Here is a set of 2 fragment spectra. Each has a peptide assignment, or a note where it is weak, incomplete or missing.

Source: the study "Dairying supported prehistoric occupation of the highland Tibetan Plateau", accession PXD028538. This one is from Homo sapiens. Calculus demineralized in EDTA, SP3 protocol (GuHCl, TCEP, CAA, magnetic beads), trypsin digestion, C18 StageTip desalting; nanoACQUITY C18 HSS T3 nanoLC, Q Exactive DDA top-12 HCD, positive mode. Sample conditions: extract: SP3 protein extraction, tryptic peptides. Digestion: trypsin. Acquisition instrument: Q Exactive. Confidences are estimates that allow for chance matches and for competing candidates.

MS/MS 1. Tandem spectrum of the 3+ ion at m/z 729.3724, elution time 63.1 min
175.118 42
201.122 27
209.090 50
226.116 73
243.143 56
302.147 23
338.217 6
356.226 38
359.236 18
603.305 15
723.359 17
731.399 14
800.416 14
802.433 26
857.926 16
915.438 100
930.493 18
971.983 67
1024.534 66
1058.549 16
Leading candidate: NKLN(+0.98)DLEDALQQAKEDLAR picked at isotope +1
Confidence in the match: fairly high
Interpreted peaks:
175.118  y1
226.116  b2-NH3
243.143  b2
338.217  b3-H2O
356.226  b3
359.236  y3
603.305  y5
723.359  precursor-NH3+++
731.399  y6
800.416  y14++
802.433  y7
857.926  y15++
915.438  y16++
930.493  y8
971.983  y17++
1058.549  y9

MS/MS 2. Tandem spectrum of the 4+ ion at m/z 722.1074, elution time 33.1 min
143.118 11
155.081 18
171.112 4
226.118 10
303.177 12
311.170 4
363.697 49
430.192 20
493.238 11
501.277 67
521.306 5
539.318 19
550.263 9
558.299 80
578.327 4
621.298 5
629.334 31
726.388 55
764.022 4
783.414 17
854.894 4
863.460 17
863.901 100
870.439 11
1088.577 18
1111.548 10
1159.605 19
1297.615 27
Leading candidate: no reliable match